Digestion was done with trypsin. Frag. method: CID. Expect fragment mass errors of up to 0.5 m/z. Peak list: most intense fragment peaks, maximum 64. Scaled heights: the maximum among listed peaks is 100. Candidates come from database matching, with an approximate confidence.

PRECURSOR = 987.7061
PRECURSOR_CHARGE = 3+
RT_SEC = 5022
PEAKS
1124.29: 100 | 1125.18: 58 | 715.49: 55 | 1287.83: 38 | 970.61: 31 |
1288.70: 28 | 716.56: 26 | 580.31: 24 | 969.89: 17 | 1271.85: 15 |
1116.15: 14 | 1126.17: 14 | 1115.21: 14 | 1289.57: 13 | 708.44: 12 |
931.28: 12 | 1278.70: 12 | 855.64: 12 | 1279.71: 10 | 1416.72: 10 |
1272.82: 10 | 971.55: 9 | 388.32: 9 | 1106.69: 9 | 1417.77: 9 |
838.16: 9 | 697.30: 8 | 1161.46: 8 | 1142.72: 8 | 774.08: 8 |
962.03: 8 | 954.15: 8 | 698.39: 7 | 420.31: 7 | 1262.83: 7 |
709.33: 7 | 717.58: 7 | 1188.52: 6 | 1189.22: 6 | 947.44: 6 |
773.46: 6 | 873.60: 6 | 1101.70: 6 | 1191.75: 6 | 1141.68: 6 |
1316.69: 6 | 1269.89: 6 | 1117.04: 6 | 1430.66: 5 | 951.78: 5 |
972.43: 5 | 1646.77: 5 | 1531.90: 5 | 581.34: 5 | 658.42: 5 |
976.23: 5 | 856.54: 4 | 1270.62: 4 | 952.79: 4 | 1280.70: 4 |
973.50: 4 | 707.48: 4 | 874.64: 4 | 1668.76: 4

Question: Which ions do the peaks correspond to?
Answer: 420.31 = y4, 580.31 = y5, 708.44 = y6, 855.64 = y7, 970.61 = y8, 1141.68 = y10, 658.42 = y11^2, 1430.66 = y12, 773.46 = y13^2, 838.16 = y14^2, 873.60 = y15^2, 931.28 = y16^2, 1124.29 = y19^2, 1287.83 = y22^2, 388.32 = b3, 715.49 = b6, 1101.70 = b9, 1416.72 = b12, 1646.77 = b14, 1191.75 = b20^2, 1271.85 = b21^2, 1115.21 = y19-H2O^2, 1278.70 = y22-H2O^2, 1270.62 = b11-NH3, 581.34 = y5+i, 709.33 = y6+i, 716.56 = b6+i, 856.54 = y7+i, 971.55 = y8+i, 1417.77 = b12+i

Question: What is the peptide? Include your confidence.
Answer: QC(+57.02)VPTEPC(+57.02)EDAEDDC(+71.04)GNDFQC(+57.02)STGR
Estimated confidence: 0.85

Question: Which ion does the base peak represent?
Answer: Identity of m/z 1124.29: y19^2 - the last 19 residues (PCEDAEDDCGNDFQCSTGR), charge 2+.

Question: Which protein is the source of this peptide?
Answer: Complement component C9 (C9, P02748), residues 87 to 111.

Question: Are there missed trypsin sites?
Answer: None present.